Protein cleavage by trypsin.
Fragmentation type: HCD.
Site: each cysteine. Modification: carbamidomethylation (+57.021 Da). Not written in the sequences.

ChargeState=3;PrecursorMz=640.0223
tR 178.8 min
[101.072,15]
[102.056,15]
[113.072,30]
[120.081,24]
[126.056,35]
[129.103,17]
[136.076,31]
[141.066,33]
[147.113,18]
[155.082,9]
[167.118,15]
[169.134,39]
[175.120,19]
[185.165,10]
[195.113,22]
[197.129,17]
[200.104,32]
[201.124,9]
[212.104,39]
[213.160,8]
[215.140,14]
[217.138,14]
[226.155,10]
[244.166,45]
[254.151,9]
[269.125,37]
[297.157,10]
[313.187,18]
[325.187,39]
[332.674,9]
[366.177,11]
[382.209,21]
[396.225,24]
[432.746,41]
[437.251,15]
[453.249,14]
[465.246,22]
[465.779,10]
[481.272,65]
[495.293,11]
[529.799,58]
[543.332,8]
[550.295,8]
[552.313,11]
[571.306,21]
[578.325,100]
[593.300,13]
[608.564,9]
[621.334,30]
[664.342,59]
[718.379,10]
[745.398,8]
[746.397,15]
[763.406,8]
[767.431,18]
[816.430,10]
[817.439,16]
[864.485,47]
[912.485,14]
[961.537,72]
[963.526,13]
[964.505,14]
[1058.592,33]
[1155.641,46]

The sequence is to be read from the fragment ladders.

Precursor m/z = 640.0223, charge = 3+, neutral mass = 1917.045 Da.

y ions: C-terminus first, starting mass water plus a proton (19.018):
y1 147.113: +128.095 = K
y2 244.166: +97.053 = P
y? 571.306: +327.140 = a gap (residues unknown)
y? 767.431: +196.125 = a mass that would fit P + V
y? 864.485: +97.054 = P
y? 961.537: +97.052 = P
y? 1058.592: +97.055 = P
y? 1155.641: +97.049 = P
Step from the last y ion to MH+: 762.41 = a gap (residues unknown)

b series, read from the N-terminus, starting from a proton (1.007):
b1 141.066: +140.059 = P with the terminal +43.01
b2 212.104: +71.038 = A
b3 269.125: +57.021 = G
b4 366.177: +97.052 = P
b5 465.246: +99.069 = V
b6 593.300: +128.054 = Q
b7 664.342: +71.042 = A
b8 763.406: +99.064 = V

Reading, N- to C-terminus: (carb)-PAGPVQAVPPPP<gap 196.125><gap 327.140>PK (unresolved stretches are given as masses).

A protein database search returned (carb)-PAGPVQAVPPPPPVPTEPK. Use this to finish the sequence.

PV weighs 196.121, for the gap of 196.125.
PTE weighs 327.143, for the gap of 327.140.
Calculated mass 1917.036 Da; observed 1917.045 Da.

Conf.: 0.99
Annotation: {"147.113": "y1 +K", "244.166": "y2 +P", "571.306": "y5 +PTE", "767.431": "y7 +PV", "864.485": "y8 +P", "432.746": "y8^2", "961.537": "y9 +P", "481.272": "y9^2", "1058.592": "y10 +P", "529.799": "y10^2", "1155.641": "y11 +P", "578.325": "y11^2", "141.066": "b1 +(carb)-P", "212.104": "b2 +A", "269.125": "b3 +G", "366.177": "b4 +P", "465.246": "b5 +V", "593.300": "b6 +Q", "664.342": "b7 +A", "763.406": "b8 +V", "129.103": "y1-18", "226.155": "y2-18", "745.398": "b8-18", "113.072": "a1", "437.251": "a5", "155.082": "internal GP", "167.118": "internal PP-28", "169.134": "internal PV-28", "195.113": "internal PP", "197.129": "internal PV", "200.104": "internal QA", "254.151": "internal GPV", "325.187": "internal PVQ", "382.209": "internal GPVQ", "396.225": "internal PVQA", "495.293": "internal PVQAV", "101.072": "imm Q", "102.056": "imm E"}